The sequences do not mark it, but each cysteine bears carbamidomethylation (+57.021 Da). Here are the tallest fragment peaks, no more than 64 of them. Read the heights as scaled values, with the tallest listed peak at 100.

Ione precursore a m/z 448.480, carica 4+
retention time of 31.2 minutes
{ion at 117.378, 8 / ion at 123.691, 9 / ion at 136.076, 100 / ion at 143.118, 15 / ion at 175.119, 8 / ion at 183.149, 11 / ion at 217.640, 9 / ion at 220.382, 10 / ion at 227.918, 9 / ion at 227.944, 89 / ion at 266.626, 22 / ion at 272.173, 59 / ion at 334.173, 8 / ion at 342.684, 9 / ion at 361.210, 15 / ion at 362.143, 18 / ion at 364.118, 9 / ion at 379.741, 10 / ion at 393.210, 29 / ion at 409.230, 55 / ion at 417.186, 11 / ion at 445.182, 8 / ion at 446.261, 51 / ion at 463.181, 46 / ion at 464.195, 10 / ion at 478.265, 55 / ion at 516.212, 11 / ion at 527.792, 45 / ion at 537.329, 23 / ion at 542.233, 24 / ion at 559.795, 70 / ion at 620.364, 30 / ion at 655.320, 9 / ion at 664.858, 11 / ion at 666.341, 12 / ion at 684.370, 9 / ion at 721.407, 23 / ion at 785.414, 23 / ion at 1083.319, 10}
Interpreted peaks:
mz,ion
136.076,Y immonium
559.795,y9++
272.173,y2
478.265,y8++
409.230,y3
446.261,y8-CH4SO++
463.181,b4
527.792,y9-CH4SO++
620.364,y5-CH4SO
393.210,y6++
542.233,b5-H2O
537.329,y4
785.414,y6
362.143,b3
361.210,y6-CH4SO++
664.858,y11++
684.370,y5
364.118,int(DM[Oxidation]T)
342.684,y5++
655.320,b6-H2O
175.119,y1
334.173,y5-NH3++
445.182,b4-H2O
Peptide: VDM[Oxidation]TPIYGLTM[Oxidation]KHPR
Estimated confidence: 99%
Intensity explained: 72% | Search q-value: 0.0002 | From protein: Cytochrome P450 1A (GW7_12191, G5BEE9) | Neutral mass: 1789.891 Da

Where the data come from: The study covers Mus musculus and Heterocephalus glaber. The sample: extract: in-gel tryptic digest. Enzymatic digestion was performed using trypsin. Fragmentation was carried out by HCD, with Orbitrap Exploris 480 as the instrument.